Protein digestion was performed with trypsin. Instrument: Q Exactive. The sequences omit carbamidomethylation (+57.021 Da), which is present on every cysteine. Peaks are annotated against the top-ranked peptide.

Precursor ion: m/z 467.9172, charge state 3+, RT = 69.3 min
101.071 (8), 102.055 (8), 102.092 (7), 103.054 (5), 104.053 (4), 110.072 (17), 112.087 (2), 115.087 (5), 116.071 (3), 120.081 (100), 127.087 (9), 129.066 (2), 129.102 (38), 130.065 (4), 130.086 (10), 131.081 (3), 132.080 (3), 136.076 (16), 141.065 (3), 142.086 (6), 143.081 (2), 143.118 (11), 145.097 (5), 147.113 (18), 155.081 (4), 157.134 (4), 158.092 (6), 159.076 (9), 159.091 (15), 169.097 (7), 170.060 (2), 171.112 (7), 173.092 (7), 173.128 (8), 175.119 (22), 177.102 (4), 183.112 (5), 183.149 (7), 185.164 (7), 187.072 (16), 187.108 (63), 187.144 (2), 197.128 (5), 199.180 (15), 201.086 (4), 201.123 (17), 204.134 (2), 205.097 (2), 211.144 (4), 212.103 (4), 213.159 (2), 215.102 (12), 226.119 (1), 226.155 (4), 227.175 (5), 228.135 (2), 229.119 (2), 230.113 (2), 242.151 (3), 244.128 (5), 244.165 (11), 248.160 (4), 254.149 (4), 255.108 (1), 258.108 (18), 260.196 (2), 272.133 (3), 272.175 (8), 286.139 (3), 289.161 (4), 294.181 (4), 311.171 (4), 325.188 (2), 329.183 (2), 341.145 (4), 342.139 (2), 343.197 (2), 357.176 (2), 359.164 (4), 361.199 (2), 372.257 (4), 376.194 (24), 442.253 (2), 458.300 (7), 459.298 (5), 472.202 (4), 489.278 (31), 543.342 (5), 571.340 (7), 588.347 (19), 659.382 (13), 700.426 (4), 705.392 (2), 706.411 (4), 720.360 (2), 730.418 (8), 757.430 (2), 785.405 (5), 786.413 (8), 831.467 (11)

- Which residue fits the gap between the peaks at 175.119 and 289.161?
  Gap of 114.042 observed, consistent with residue mass 114.043 for asparagine (N).

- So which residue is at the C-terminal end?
  R (arginine).

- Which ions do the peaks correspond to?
  y1+ at 175.119; y2+ at 289.161; y3+ at 376.194; y4+ at 489.278; y5+ at 588.347; y6+ at 659.382; y7+ at 730.418; y8+ at 831.467; b2+ at 215.102; b5+ at 472.202; y1-NH3+ at 158.092; y2-NH3+ at 272.133; y3-NH3+ at 359.164; a2+ at 187.108; a3+ at 244.128; internal AAV at 242.151; internal GEA at 258.108; internal VGE at 286.139; internal AVTA at 343.197; internal VGEA at 357.176; immonium E at 102.055; immonium R-NH3 at 112.087

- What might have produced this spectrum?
  - DVGEAVTAAVLSNR	99%